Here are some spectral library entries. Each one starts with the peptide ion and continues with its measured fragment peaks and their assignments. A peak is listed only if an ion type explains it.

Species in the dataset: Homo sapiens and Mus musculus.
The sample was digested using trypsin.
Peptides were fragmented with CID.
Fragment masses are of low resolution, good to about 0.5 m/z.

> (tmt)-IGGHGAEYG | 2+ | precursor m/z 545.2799
239.1 | 30 [y2]
326.3 | 76 [b5(2+)]
350.1 | 29 [y3-H2O]
361.8 | 149 [b6(2+)]
368.2 | 13 [y3]
421.3 | 21 [y4-H2O]
426.2 | 999 [b7(2+)]
457.4 | 27 [b3]
507.8 | 632 [b8(2+)]
536.3 | 166 [parent-H2O(2+)]
594.5 | 95 [b4]
722.4 | 86 [b6]
723.4 | 16 [b6+i]
851.5 | 46 [b7]
Est. probability: 0.99

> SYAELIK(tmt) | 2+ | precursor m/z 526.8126
223.2 | 53 [a2]
251.0 | 43 [b2]
322.2 | 58 [b3]
366.3 | 24 [y4(2+)]
376.3 | 999 [y1]
377.2 | 110 [y1+i]
401.8 | 80 [y5(2+)]
433.2 | 61 [b4-H2O]
451.2 | 146 [b4]
489.3 | 607 [y2]
490.4 | 24 [y2+i]
518.1 | 291 [parent-H2O(2+)]
536.2 | 22 [a5]
546.3 | 134 [b5-H2O]
547.4 | 12 [b5-H2O+i]
564.2 | 312 [b5]
565.2 | 58 [b5+i]
602.5 | 235 [y3]
649.3 | 43 [a6]
659.3 | 155 [b6-H2O]
660.3 | 16 [b6-H2O+i]
677.3 | 544 [b6]
678.3 | 14 [b6+i]
731.6 | 89 [y4]
732.4 | 15 [y4+i]
802.6 | 51 [y5]
803.7 | 11 [y5+i]
Est. probability: 0.98